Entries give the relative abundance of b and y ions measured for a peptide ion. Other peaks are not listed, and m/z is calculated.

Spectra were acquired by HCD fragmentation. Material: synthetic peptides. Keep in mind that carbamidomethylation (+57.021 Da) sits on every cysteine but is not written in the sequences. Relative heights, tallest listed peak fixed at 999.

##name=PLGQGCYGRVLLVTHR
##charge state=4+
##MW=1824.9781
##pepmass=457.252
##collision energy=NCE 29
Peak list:
- 156.593 : 40 = y2++
- 175.119 : 200 = y1
- 207.116 : 130 = y3++
- 211.144 : 170 = b2
- 256.651 : 100 = y4++
- 268.166 : 60 = b3
- 312.178 : 220 = y2
- 313.193 : 60 = y5++
- 369.735 : 10 = y6++
- 396.224 : 80 = b4
- 413.226 : 999 = y3
- 453.246 : 100 = b5
- 458.587 : 20 = y11+++
- 477.594 : 20 = y12+++
- 495.235 : 220 = b9++
- 512.294 : 500 = y4
- 520.281 : 30 = y13+++
- 525.830 : 280 = y9++
- 539.288 : 60 = y14+++
- 544.769 : 569 = b10++
- 576.982 : 50 = y15+++
- 601.311 : 619 = b11++
- 607.362 : 500 = y10++
- 613.276 : 40 = b6
- 625.378 : 210 = y5
- 657.853 : 320 = b12++
- 687.377 : 140 = y11++
- 707.387 : 70 = b13++
- 715.888 : 629 = y12++
- 738.462 : 30 = y6
- 779.917 : 70 = y13++
- 808.428 : 190 = y14++
- 837.531 : 10 = y7
- 1201.615 : 20 = b11

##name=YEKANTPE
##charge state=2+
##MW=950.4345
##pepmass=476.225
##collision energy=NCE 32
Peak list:
- 148.060 : 20 = y1
- 245.113 : 999 = y2
- 293.113 : 90 = b2
- 346.161 : 50 = y3
- 354.172 : 20 = b6++
- 421.208 : 20 = b3
- 492.245 : 60 = b4
- 606.288 : 60 = b5
- 659.336 : 130 = y6
- 707.336 : 140 = b6
- 788.378 : 40 = y7

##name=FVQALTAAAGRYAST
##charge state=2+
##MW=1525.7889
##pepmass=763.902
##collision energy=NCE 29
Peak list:
- 120.066 : 40 = y1
- 207.098 : 120 = y2
- 247.144 : 270 = b2
- 375.203 : 679 = b3
- 441.198 : 20 = y4
- 446.240 : 599 = b4
- 543.806 : 60 = b11++
- 559.324 : 160 = b5
- 597.299 : 60 = y5
- 625.338 : 20 = b12++
- 640.833 : 30 = y13++
- 654.321 : 410 = y6
- 660.372 : 80 = b6
- 704.373 : 20 = b14++
- 725.358 : 400 = y7
- 731.409 : 40 = b7
- 796.395 : 539 = y8
- 802.446 : 30 = b8
- 867.432 : 539 = y9
- 873.483 : 20 = b9
- 968.480 : 999 = y10
- 1081.564 : 370 = y11
- 1086.605 : 60 = b11
- 1152.601 : 370 = y12
- 1249.669 : 30 = b12
- 1280.659 : 150 = y13
- 1320.706 : 70 = b13

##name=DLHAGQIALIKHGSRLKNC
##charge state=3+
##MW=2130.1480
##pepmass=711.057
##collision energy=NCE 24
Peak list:
- 366.177 : 666 = b3
- 437.214 : 333 = b4
- 486.246 : 333 = y8++
- 847.978 : 666 = y15++
- 883.496 : 999 = y16++
- 971.484 : 166 = y8

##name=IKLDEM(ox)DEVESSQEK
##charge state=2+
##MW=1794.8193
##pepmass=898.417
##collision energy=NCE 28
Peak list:
- 242.186 : 749 = b2
- 276.155 : 500 = y2
- 355.270 : 250 = b3
- 470.297 : 500 = b4
- 578.278 : 500 = y5
- 707.321 : 500 = y6
- 777.827 : 250 = y13++
- 841.875 : 999 = y14++
- 861.402 : 250 = b7
- 935.432 : 250 = y8
- 1050.459 : 250 = y9
- 1197.494 : 250 = y10
- 1218.556 : 500 = b10
- 1326.537 : 500 = y11
- 1441.563 : 999 = y12
- 1554.648 : 999 = y13

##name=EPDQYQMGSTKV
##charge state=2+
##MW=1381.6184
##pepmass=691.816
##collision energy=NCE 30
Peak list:
- 118.086 : 87 = y1
- 246.181 : 434 = y2
- 347.229 : 271 = y3
- 434.261 : 217 = y4
- 491.282 : 977 = y5
- 622.323 : 999 = y6
- 627.295 : 239 = y11++
- 750.381 : 673 = y7
- 761.310 : 65 = b6
- 913.445 : 836 = y8
- 1041.503 : 87 = y9
- 1156.530 : 163 = y10

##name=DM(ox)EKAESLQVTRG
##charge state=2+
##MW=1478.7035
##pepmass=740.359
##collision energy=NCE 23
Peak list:
- 232.140 : 82 = y2
- 263.070 : 317 = b2
- 333.188 : 223 = y3
- 392.112 : 353 = b3
- 432.257 : 141 = y4
- 520.207 : 165 = b4
- 544.807 : 341 = y10++
- 560.315 : 259 = y5
- 591.244 : 294 = b5
- 609.328 : 317 = y11++
- 673.399 : 141 = y6
- 682.846 : 999 = y12++
- 702.843 : 329 = b12++
- 720.287 : 270 = b6
- 760.431 : 435 = y7
- 807.319 : 59 = b7
- 889.474 : 482 = y8
- 920.403 : 82 = b8
- 960.511 : 870 = y9
- 1048.462 : 47 = b9
- 1088.606 : 176 = y10
- 1147.530 : 71 = b10
- 1217.648 : 82 = y11

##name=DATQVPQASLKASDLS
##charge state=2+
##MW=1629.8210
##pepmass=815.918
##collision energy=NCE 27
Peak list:
- 187.071 : 70 = b2
- 219.134 : 20 = y2
- 288.119 : 80 = b3
- 416.178 : 320 = b4
- 515.246 : 340 = b5
- 558.798 : 140 = y11++
- 608.333 : 30 = y12++
- 620.325 : 60 = y6
- 706.854 : 10 = b14++
- 733.409 : 20 = y7
- 763.396 : 30 = b15++
- 811.394 : 20 = b8
- 820.441 : 50 = y8
- 891.478 : 50 = y9
- 1116.589 : 999 = y11
- 1210.643 : 10 = b12
- 1215.658 : 70 = y12

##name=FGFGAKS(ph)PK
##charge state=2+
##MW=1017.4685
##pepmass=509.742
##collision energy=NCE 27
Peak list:
- 147.113 : 220 = y1
- 205.097 : 380 = b2
- 244.166 : 999 = y2
- 334.162 : 90 = y6++
- 352.166 : 80 = b3
- 407.697 : 759 = y7++
- 409.187 : 70 = b4
- 411.164 : 110 = y3
- 436.207 : 769 = y8++
- 480.224 : 130 = b5
- 539.259 : 110 = y4
- 608.319 : 190 = b6
- 610.296 : 140 = y5
- 667.317 : 739 = y6
- 775.317 : 100 = b7
- 814.386 : 280 = y7
- 871.407 : 320 = y8

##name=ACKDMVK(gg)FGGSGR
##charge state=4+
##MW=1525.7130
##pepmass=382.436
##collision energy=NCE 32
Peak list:
- 160.090 : 40 = y3++
- 175.119 : 100 = y1
- 188.601 : 10 = y4++
- 232.075 : 60 = b2
- 232.140 : 160 = y2
- 238.102 : 20 = b4++
- 290.646 : 20 = y6++
- 319.172 : 180 = y3
- 360.170 : 20 = b3
- 376.194 : 330 = y4
- 411.714 : 70 = y7++
- 433.215 : 999 = y5
- 461.249 : 10 = y8++
- 475.197 : 170 = b4
- 580.284 : 699 = y6
- 606.237 : 120 = b5
- 705.306 : 70 = b6
- 822.422 : 30 = y7

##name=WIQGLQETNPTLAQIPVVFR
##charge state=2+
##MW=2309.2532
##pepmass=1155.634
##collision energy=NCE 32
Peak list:
- 175.119 : 80 = y1
- 300.171 : 140 = b2
- 322.187 : 120 = y2
- 421.256 : 100 = y3
- 428.229 : 120 = b3
- 485.251 : 140 = b4
- 520.324 : 20 = y4
- 598.335 : 90 = b5
- 617.377 : 999 = y5
- 620.874 : 10 = y11++
- 726.393 : 50 = b6
- 730.461 : 160 = y6
- 855.436 : 40 = b7
- 858.520 : 160 = y7
- 929.557 : 340 = y8
- 956.484 : 20 = b8
- 1042.641 : 90 = y9
- 1070.526 : 40 = b9
- 1143.688 : 60 = y10
- 1240.741 : 909 = y11
- 1354.784 : 250 = y12
- 1381.711 : 20 = b12
- 1455.832 : 260 = y13
- 1584.874 : 180 = y14
- 1712.933 : 150 = y15
- 1826.017 : 30 = y16
- 1883.039 : 80 = y17

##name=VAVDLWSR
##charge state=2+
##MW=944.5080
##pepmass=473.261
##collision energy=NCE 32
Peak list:
- 171.113 : 739 = b2
- 175.119 : 160 = y1
- 262.151 : 100 = y2
- 270.181 : 40 = b3
- 281.161 : 20 = y4++
- 385.208 : 40 = b4
- 448.230 : 300 = y3
- 561.314 : 599 = y4
- 676.341 : 919 = y5
- 775.410 : 999 = y6
- 846.447 : 609 = y7